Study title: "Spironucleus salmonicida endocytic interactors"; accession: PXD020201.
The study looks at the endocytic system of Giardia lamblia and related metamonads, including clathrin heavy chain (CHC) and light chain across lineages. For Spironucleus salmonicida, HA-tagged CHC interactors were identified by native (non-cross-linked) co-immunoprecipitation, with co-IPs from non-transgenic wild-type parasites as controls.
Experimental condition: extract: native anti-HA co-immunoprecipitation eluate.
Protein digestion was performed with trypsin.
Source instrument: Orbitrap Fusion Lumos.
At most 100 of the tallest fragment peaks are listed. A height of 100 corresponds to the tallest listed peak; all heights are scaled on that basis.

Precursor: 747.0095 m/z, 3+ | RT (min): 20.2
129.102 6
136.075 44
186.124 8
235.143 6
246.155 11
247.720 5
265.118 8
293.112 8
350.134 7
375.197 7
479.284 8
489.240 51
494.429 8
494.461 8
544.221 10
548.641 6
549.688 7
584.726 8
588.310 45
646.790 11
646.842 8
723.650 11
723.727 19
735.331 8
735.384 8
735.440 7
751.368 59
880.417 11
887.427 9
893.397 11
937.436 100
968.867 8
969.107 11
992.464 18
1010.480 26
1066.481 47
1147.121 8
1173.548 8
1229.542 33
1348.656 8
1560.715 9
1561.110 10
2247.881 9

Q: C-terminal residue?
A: It is arginine (R).

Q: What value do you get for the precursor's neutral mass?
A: Neutral mass: 2238.007 Da; formula: (m/z − 1.00728) × 3.

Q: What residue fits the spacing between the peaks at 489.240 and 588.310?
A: The difference is 99.070, which corresponds to valine (V), residue mass 99.068.

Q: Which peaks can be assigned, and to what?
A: y2+ +AR = 246.155, y3+ +E = 375.197, y4+ +N = 489.240, y5+ +V = 588.310, y6+ +Y = 751.368, y7+ +E = 880.417, y8+ +G = 937.436, y9+ +E = 1066.481, y10+ +Y = 1229.542, b2+ +GK = 186.124, b10+ = 1010.480, b11+ +Y = 1173.548, b7-H2O+ = 735.331, b9-H2O+ = 893.397, b10-H2O+ = 992.464, YT internal = 265.118, YE internal = 293.112, YEG internal = 350.134, immonium Y = 136.075

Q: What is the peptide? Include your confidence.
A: GKYTSTDGTVYEGEYVNEAR
Conf.: 0.99
Could also be: none in contention

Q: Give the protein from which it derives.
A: Phosphatidylinositol-4-phosphate 5-kinase (SS50377_16438, V6LH13), residues 181 to 200.